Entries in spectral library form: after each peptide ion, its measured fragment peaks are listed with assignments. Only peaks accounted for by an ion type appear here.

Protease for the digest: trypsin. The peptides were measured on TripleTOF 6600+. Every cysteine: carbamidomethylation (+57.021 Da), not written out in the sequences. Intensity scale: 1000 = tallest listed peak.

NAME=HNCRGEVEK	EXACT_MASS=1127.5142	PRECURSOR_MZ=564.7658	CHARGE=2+
{"mz": 555.768, "i": 1000} [p-18^2]
{"mz": 556.252, "i": 810} [p-17^2]
{"mz": 982.424, "i": 781} [b8]
{"mz": 991.460, "i": 771} [y8]
{"mz": 491.710, "i": 693} [b8^2]
{"mz": 853.378, "i": 542} [b7]
{"mz": 877.434, "i": 314} [y7]
{"mz": 129.100, "i": 309} [y1-18]
{"mz": 754.300, "i": 271} [b6]
{"mz": 276.159, "i": 193} [y2]
{"mz": 252.109, "i": 155} [b2]
{"mz": 561.296, "i": 155} [y5]
{"mz": 973.462, "i": 133} [y8-18]
{"mz": 147.112, "i": 116} [y1]
{"mz": 496.229, "i": 116} [y8^2]
{"mz": 836.343, "i": 77} [b7-17]
{"mz": 974.448, "i": 53} [y8-17]
Probability correct: 95%